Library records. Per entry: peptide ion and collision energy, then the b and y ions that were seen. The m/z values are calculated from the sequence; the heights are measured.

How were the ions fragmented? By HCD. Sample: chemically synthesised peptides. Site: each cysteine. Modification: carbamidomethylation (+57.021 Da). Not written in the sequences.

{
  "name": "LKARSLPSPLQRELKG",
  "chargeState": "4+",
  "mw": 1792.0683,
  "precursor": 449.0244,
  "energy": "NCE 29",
  "msms": [[186.124, 5, "b5+++"], [204.134, 107, "y2+"], [235.166, 13, "b4++"], [242.186, 57, "b2+"], [256.169, 11, "b7+++"], [278.682, 31, "b5++"], [314.191, 26, "y8+++"], [317.218, 72, "y3+"], [335.224, 235, "b6++"], [365.714, 12, "y6++"], [375.552, 230, "y10+++"], [383.750, 70, "b7++"], [422.256, 15, "y7++"], [427.266, 195, "b8++"], [446.261, 9, "y4+"], [470.782, 518, "y8++"], [475.793, 45, "b9++"], [492.960, 107, "b13+++"], [494.291, 15, "y13+++"], [514.298, 180, "y9++"], [517.970, 999, "y14+++"], [530.654, 32, "b14+++"], [532.335, 12, "b10++"], [556.357, 150, "b5+"], [560.669, 896, "y15+++"], [562.825, 475, "y10++"], [602.362, 28, "y5+"], [619.367, 19, "y11++"], [669.441, 139, "b6+"], [730.421, 102, "y6+"], [738.936, 118, "b13++"], [843.505, 42, "y7+"], [853.525, 17, "b8+"], [940.557, 93, "y8+"], [1027.589, 16, "y9+"]]
}

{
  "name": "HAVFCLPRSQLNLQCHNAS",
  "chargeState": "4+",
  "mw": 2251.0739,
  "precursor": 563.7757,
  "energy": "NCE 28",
  "msms": [[106.050, 22, "y1+"], [177.087, 38, "y2+"], [209.103, 434, "b2+"], [308.139, 129, "b5++"], [308.172, 158, "b3+"], [358.643, 29, "y6++"], [364.681, 42, "b6++"], [415.185, 49, "y7++"], [428.189, 103, "y4+"], [455.240, 127, "b4+"], [475.247, 34, "b12+++"], [491.258, 55, "b8++"], [512.942, 64, "b13+++"], [534.774, 25, "b9++"], [588.219, 314, "y5+"], [598.803, 999, "b10++"], [615.271, 337, "b5+"], [648.977, 48, "y16+++"], [654.658, 24, "b16+++"], [682.000, 20, "y17+++"], [692.672, 183, "b17+++"], [712.367, 973, "b12++"], [716.278, 117, "y6+"], [716.351, 64, "b18+++"], [728.355, 127, "b6+"], [762.870, 77, "y13++"], [768.909, 134, "b13++"], [829.362, 136, "y7+"], [912.953, 35, "b15++"], [943.405, 46, "y8+"]]
}

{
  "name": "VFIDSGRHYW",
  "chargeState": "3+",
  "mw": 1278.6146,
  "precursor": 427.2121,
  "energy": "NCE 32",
  "msms": [[159.090, 353, "imm. W"], [205.097, 172, "y1+"], [247.144, 74, "b2+"], [368.160, 119, "y2+"], [403.191, 132, "y6++"], [460.704, 132, "y7++"], [505.219, 48, "y3+"], [517.246, 135, "y8++"], [590.780, 61, "y9++"], [619.309, 86, "b6+"], [718.342, 97, "y5+"], [805.374, 482, "y6+"], [920.401, 999, "y7+"], [1033.485, 87, "y8+"]]
}

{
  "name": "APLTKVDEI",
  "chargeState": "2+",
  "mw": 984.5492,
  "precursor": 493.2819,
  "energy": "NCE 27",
  "msms": [[132.102, 93, "y1+"], [169.097, 200, "b2+"], [282.181, 37, "b3+"], [363.213, 7, "b7++"], [376.171, 8, "y3+"], [383.229, 27, "b4+"], [409.237, 15, "y7++"], [427.735, 28, "b8++"], [457.763, 999, "y8++"], [475.240, 9, "y4+"], [511.324, 15, "b5+"], [603.335, 59, "y5+"], [610.392, 21, "b6+"], [704.383, 298, "y6+"], [725.419, 38, "b7+"], [817.467, 325, "y7+"], [854.462, 99, "b8+"], [914.519, 61, "y8+"]]
}

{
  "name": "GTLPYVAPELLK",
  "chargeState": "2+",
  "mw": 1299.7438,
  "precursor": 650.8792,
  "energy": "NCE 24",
  "msms": [[147.113, 6, "y1+"], [159.076, 7, "b2+"], [260.197, 5, "y2+"], [272.160, 13, "b3+"], [369.213, 8, "b4+"], [373.281, 3, "y3+"], [466.776, 3, "y8++"], [502.324, 1, "y4+"], [515.303, 999, "y9++"], [532.277, 8, "b5+"], [571.845, 133, "y10++"], [599.376, 42, "y5+"], [622.368, 1, "y11++"], [631.345, 23, "b6+"], [670.413, 87, "y6+"], [702.382, 8, "b7+"], [769.482, 70, "y7+"], [932.545, 45, "y8+"], [1029.598, 275, "y9+"], [1041.562, 2, "b10+"], [1142.682, 5, "y10+"], [1154.646, 2, "b11+"]]
}

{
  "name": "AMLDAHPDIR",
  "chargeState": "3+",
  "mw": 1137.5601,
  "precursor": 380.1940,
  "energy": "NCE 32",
  "msms": [[175.119, 189, "y1+"], [203.085, 44, "b2+"], [250.645, 35, "y4++"], [288.203, 999, "y2+"], [319.174, 126, "y5++"], [354.693, 42, "y6++"], [403.230, 36, "y3+"], [412.206, 55, "y7++"], [468.749, 39, "y8++"], [500.283, 480, "y4+"], [637.342, 67, "y5+"], [708.379, 76, "y6+"], [823.406, 80, "y7+"], [936.490, 12, "y8+"]]
}

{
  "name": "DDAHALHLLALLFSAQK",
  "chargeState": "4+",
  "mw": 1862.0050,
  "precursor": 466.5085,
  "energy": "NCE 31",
  "msms": [[147.113, 50, "y1+"], [231.061, 11, "b2+"], [275.171, 59, "y2+"], [290.658, 52, "y5++"], [346.208, 104, "y3+"], [380.672, 169, "b7++"], [414.252, 20, "y11+++"], [433.241, 395, "y4+"], [437.214, 395, "b8++"], [439.157, 15, "b4+"], [493.756, 478, "b9++"], [510.194, 15, "b5+"], [529.275, 999, "b10++"], [580.309, 305, "y5+"], [585.817, 103, "b11++"], [623.278, 28, "b6+"], [693.393, 30, "y6+"], [760.337, 115, "b7+"], [873.421, 77, "b8+"], [986.505, 29, "b9+"], [1057.542, 98, "b10+"], [1170.627, 29, "b11+"]]
}

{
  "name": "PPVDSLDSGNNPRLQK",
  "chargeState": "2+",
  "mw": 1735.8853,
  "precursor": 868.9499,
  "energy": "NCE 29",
  "msms": [[195.113, 47, "b2+"], [294.181, 184, "b3+"], [409.208, 386, "b4+"], [496.240, 76, "b5+"], [609.324, 54, "b6+"], [641.409, 209, "y5+"], [664.849, 72, "y12++"], [675.326, 81, "b13++"], [722.363, 92, "y13++"], [724.351, 405, "b7+"], [755.452, 56, "y6+"], [771.897, 105, "y14++"], [795.897, 271, "b15++"], [811.383, 70, "b8+"], [820.424, 999, "y15++"], [926.517, 99, "y8+"], [1013.549, 531, "y9+"], [1096.491, 73, "b11+"], [1128.576, 241, "y10+"], [1241.660, 126, "y11+"], [1328.692, 285, "y12+"], [1443.719, 237, "y13+"], [1542.787, 167, "y14+"], [1639.840, 121, "y15+"]]
}

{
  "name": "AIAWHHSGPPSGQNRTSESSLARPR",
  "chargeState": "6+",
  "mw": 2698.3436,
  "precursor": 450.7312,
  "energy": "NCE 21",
  "msms": [[185.128, 233, "b2+"], [256.166, 17, "b3+"], [287.477, 15, "b8+++"], [306.701, 29, "y5++"], [350.217, 57, "y6++"], [381.189, 14, "b11+++"], [393.733, 161, "y7++"], [400.197, 21, "b12+++"], [430.712, 614, "b8++"], [458.254, 49, "y8++"], [458.580, 567, "y12+++"], [479.238, 461, "b9++"], [501.266, 519, "y13+++"], [501.770, 25, "y9++"], [520.273, 999, "y14+++"], [527.765, 32, "b10++"], [549.284, 608, "y15+++"], [571.281, 75, "b11++"], [581.635, 420, "y16+++"], [595.624, 31, "b17+++"], [599.791, 55, "b12++"], [613.986, 38, "y17+++"], [632.993, 42, "y18+++"], [662.003, 25, "y19+++"], [860.416, 19, "b8+"]]
}